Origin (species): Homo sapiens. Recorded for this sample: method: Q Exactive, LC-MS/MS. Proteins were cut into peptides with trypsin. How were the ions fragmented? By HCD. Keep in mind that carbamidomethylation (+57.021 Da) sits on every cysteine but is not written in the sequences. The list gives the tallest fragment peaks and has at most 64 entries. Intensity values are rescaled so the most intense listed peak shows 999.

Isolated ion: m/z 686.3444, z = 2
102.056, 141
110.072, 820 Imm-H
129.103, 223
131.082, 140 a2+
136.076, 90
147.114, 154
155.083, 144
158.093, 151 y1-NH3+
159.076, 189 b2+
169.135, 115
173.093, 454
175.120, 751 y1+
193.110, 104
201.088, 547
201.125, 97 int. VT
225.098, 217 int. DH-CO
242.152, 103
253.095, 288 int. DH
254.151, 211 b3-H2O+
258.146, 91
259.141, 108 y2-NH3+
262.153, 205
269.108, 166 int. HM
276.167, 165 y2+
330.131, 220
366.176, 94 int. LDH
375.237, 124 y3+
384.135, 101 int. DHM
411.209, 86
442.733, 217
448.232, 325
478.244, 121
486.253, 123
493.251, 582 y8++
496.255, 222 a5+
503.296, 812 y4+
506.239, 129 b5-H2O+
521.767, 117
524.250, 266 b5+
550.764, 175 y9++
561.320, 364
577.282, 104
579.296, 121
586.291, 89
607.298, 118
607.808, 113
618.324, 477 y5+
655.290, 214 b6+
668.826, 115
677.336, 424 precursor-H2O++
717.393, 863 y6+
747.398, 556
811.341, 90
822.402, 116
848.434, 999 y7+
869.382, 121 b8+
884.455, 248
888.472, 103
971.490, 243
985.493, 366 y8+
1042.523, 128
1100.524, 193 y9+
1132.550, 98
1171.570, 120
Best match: GTLDHMVDQVTR (firm, 99%)
Elemental formula: C56H94N18O20S | Calculated monoisotopic mass: 1370.6612 Da | Precursor error: +9.5 ppm | Intensity explained: 60% | Bonds covered: 10 of 11 | From protein: Kynurenine formamidase (AFMID, Q63HM1) | Measured neutral mass: 1370.674 Da